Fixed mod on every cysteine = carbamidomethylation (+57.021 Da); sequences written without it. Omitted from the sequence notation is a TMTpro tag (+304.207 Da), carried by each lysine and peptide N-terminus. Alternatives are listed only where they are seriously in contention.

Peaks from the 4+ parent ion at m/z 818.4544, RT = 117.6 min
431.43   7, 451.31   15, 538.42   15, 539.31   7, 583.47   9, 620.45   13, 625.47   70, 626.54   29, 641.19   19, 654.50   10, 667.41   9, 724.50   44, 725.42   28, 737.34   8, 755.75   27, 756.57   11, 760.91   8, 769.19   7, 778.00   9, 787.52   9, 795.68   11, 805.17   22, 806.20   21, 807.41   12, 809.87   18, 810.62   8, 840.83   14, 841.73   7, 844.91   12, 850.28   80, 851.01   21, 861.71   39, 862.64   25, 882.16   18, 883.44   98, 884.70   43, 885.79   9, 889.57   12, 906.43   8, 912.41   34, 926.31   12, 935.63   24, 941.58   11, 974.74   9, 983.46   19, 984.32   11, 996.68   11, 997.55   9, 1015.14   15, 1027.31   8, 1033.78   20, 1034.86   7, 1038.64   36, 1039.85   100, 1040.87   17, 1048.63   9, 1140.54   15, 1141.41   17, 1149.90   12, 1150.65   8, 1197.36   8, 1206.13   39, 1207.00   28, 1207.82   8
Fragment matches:
* 431.43 = y5 2+
* 451.31 = y1
* 538.42 = y2
* 583.47 = b5 2+
* 620.45 = b3
* 625.47 = y3
* 626.54 = y3 13C
* 641.19 = b6 2+
* 724.50 = y4
* 755.75 = b8 2+
* 805.17 = b9 2+
* 850.28 = b18 3+
* 861.71 = y5
* 862.64 = y5 13C
* 884.70 = y19 3+
* 974.74 = y6
* 983.46 = b12 2+
* 1206.13 = b17 2+
Interpretation: SLDLKDNDVIQDSSSALHVSSK
Est. probability: 0.99
Chemical formula: C122[13C]21H239N31[15N]6O48 | Bond coverage: 12 of 21 | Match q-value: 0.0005 | Protein match: Zinc finger FYVE domain-containing protein 16 (ZFYVE16, Q7Z3T8) | Organism: Homo sapiens

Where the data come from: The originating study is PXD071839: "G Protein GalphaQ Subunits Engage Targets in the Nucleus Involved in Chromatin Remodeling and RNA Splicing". Taxon: Homo sapiens. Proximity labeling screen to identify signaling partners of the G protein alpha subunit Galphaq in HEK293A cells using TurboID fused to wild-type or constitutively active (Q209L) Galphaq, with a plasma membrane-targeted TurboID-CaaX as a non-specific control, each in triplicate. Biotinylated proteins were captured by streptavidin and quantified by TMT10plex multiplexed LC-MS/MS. Biotin labeling (500 µM, 1 h), streptavidin pulldown, on-bead trypsin digestion, TMT10plex labeling, high-pH reversed-phase fractionation into 8 fractions; nano-LC C18 on Orbitrap Fusion with multinotch SPS-MS3; Proteome Discoverer 2.4. The sample: strain: HEK293A; material: cells; extract: streptavidin pulldown of biotinylated proteins; multiplexed conditions: Galphaq(Q209L)-TurboID, Galphaq(wild type)-TurboID, TurboID-CaaX control. Digestion: trypsin. Mass spectrometer: Orbitrap Fusion. Fragmentation method: CID. MS2 resolution: low (0.5 m/z tolerance).